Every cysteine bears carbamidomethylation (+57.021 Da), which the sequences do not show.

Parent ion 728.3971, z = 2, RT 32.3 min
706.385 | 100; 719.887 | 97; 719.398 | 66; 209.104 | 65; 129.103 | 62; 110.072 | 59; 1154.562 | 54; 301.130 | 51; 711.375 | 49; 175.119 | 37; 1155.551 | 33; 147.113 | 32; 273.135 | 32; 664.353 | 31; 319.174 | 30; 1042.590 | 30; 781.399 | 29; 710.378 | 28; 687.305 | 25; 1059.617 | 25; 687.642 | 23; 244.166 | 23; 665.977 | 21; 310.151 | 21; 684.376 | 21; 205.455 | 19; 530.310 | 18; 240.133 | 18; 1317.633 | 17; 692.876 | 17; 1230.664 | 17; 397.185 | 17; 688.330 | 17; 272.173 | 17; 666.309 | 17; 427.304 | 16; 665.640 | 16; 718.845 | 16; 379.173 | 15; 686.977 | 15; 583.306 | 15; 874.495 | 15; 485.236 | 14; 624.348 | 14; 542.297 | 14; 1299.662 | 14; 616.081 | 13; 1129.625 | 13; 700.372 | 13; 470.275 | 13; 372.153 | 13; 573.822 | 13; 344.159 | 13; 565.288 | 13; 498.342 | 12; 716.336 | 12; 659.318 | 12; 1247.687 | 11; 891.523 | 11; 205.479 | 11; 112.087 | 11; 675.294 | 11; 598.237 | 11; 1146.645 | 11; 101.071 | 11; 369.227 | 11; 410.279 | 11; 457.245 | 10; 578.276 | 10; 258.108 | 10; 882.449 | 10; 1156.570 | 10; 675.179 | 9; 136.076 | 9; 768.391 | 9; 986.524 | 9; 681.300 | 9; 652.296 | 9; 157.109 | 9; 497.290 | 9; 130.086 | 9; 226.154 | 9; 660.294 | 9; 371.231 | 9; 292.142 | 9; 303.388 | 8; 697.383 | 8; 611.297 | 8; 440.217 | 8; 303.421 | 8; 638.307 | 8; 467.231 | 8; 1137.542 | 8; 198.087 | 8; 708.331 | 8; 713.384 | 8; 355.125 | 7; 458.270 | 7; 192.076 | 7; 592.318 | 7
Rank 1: AHTSPAPAPRPTPR
Certainty: 0.99
Modified residues: none
Mass error: +3.7 ppm
Matched intensity: 35%
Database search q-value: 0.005
From protein: Arf-GAP with Rho-GAP domain, ANK repeat and PH domain-containing protein 1 (ARAP1, Q96P48)
Protein's organism: Homo sapiens
Observed mass: 1454.780 Da
What each peak is: Imm-H 110.072; Imm-R-NH3 112.087; y1-H2O 157.109; y1 175.119; b2 209.104; int. APA 240.133; y2 272.173; b3-H2O 292.142; b3 310.151; b4-H2O 379.173; b4 397.185; y4 470.275; y10++ 530.310; b11++ 542.297; y11++ 573.822; y12++ 624.348; y13++ 692.876; p-H2O++ 719.398; p-NH3++ 719.887; y8-NH3 874.495; y8 891.523; b10 986.524; y10-NH3 1042.590; y10 1059.617; y11-NH3 1129.625; y11 1146.645; y12-NH3 1230.664; y12 1247.687

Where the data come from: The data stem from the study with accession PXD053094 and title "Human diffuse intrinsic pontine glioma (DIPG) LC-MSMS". The sample was prepared from Homo sapiens. Sample conditions: material: anti-Flag immunoprecipitate from whole-cell lysate; extract: Flag affinity pull-down, SDS-PAGE gel bands. Protein cleavage by trypsin. The fragmentation method was HCD, and the measurements were made on Q Exactive HF.